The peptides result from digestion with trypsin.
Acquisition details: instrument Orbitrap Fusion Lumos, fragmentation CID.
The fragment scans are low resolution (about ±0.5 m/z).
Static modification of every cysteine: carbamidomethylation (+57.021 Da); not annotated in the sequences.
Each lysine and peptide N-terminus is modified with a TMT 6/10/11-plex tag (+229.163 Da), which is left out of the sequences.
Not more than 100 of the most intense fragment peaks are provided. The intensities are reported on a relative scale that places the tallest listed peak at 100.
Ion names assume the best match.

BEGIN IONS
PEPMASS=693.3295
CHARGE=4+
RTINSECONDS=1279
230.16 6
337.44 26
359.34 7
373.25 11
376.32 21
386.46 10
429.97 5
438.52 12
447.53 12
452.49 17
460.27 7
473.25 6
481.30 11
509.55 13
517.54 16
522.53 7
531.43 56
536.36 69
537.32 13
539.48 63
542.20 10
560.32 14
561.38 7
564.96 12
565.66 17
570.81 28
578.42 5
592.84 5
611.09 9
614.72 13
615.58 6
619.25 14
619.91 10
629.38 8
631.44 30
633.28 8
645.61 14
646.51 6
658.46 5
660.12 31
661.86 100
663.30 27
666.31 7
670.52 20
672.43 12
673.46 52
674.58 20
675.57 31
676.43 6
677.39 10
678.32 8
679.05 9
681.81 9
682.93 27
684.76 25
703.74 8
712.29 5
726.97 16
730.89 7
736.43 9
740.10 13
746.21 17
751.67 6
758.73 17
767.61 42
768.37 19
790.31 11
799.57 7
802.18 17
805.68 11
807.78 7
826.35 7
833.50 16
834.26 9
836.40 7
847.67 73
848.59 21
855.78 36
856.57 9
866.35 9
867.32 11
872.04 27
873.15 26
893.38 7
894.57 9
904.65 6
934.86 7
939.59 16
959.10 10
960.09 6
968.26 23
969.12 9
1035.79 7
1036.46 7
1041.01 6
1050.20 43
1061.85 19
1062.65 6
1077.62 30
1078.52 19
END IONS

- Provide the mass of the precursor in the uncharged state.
  It comes to 2769.289 Da, via (m/z − 1.00728) × 4.

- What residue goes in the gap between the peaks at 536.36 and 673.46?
  The distance between the peaks is 137.10, which fits the residue mass of histidine (H), 137.06.

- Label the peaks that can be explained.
  337.44  y_3++
359.34  y_1-NH3
376.32  y_1
386.46  b_1
447.53  y_5++
452.49  b_5++
531.43  b_7++
536.36  y_2
537.32  y_2 isotope
539.48  y_7++
629.38  b_3-NH3
660.12  b_9++
673.46  y_3
674.58  y_3 isotope
726.97  y_10++
767.61  b_11++
836.40  y_4
847.67  b_12++
855.78  y_12++
893.38  y_5
939.59  b_14++
968.26  b_15++
1077.62  y_7
1078.52  y_7 isotope

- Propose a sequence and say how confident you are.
  RPYQEGTPCSQCPSGYHCK, probability 0.99

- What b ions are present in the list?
  b1, b5, b7, b9, b11, b12, b14 and b15.

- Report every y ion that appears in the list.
  y1, y2, y3, y4, y5, y7, y10 and y12.